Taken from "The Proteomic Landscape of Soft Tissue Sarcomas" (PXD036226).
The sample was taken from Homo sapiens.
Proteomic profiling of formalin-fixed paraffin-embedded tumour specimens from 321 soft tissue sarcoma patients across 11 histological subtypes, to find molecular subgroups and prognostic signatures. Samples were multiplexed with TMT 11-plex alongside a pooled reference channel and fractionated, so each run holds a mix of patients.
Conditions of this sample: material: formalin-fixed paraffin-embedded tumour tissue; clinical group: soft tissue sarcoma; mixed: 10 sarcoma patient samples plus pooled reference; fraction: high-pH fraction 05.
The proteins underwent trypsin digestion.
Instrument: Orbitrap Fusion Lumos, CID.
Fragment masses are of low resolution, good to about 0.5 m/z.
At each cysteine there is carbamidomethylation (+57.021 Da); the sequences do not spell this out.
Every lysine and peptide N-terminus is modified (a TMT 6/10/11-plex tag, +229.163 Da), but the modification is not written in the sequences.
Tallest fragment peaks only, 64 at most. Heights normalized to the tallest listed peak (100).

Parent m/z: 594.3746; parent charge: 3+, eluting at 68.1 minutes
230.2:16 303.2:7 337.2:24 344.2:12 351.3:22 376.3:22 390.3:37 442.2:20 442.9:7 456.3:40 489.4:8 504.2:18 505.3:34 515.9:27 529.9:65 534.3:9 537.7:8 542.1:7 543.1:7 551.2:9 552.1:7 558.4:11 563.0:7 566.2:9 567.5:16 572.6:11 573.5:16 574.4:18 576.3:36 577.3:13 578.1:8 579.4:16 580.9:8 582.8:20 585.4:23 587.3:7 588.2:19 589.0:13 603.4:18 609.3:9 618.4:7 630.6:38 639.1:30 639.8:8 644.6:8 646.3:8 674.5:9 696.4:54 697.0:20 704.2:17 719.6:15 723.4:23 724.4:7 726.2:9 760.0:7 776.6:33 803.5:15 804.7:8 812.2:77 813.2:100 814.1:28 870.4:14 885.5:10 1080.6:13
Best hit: unidentified